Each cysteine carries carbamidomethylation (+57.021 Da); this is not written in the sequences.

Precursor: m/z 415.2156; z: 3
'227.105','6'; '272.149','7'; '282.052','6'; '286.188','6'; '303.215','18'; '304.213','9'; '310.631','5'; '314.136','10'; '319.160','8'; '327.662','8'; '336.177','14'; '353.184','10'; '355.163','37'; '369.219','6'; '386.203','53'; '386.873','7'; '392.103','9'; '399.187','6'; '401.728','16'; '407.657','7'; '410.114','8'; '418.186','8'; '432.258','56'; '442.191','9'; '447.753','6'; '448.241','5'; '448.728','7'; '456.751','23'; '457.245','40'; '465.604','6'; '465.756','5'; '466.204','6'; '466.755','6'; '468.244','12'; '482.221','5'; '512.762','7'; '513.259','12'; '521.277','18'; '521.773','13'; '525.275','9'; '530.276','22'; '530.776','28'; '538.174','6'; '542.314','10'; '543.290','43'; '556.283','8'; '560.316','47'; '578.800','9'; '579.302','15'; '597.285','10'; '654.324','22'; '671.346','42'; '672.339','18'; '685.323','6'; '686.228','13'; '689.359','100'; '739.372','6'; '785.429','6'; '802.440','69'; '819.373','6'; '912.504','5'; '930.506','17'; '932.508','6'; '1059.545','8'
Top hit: SPEQLEQEKR, probability 99%
Modified residues: none | Calculated mass: 1242.6204 Da | Precursor mass error: +3.6 ppm | Explained intensity: 69% | Bonds covered: 8 of 9 | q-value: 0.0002 | Stretches of unproven order: K9-R10
Assignments:
303.215 → y2
432.258 → y3
560.316 → y4
689.359 → y5
802.440 → y6
401.728 → y6++
930.506 → y7
465.756 → y7++
1059.545 → y8
530.276 → y8++
578.800 → y9++
386.203 → y9+++
314.136 → b3
442.191 → b4
286.188 → y2-NH3
543.290 → y4-NH3
272.149 → y4-NH3++
671.346 → y5-H2O
672.339 → y5-NH3
336.177 → y5-H2O++
456.751 → y7-H2O++
457.245 → y7-NH3++
227.105 → internal PE
355.163 → internal PEQ
468.244 → internal PEQL
530.776 → y8++ iso1

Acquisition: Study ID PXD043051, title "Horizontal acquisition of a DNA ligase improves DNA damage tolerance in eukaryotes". The sample was prepared from Adineta vaga. Soluble protein extraction by Dounce lysis, dialysis, FASP tryptic digestion, nanoUHPLC (C18 25 cm) on timsTOF Pro (Bruker) nanoLC-MS/MS. Cleaved with trypsin. Instrument of acquisition: timsTOF Pro.